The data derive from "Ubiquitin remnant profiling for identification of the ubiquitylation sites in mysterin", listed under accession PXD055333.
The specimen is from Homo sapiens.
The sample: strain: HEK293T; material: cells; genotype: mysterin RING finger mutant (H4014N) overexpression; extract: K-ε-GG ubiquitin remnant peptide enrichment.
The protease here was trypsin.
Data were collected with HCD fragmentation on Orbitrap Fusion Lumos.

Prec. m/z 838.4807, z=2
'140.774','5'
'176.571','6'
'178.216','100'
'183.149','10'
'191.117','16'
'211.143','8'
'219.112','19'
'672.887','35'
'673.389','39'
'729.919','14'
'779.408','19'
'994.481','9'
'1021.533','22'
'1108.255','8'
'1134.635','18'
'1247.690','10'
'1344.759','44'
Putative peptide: AFLPLLK(gg)AQEYIR 0.99
Modifications: a diglycine remnant of ubiquitin on K7
Calculated monoisotopic mass: 1674.9457 Da
Precursor mass error: +0.7 ppm
Matched intensity: 63%
Cleavages seen: 6 of 12
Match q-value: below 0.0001
Source protein: Protein RRP5 homolog (PDCD11, Q14690)
Location: 213-225
Protein's organism: Homo sapiens
Stretches of unproven order: A1-F2, A8-R13
Matched peaks:
183.149  int LP-CO
191.117  a2
211.143  int LP
219.112  b2
672.887  y10++
673.389  y10++ isotope
779.408  y6
1021.533  y7
1134.635  y8
1247.690  y9
1344.759  y10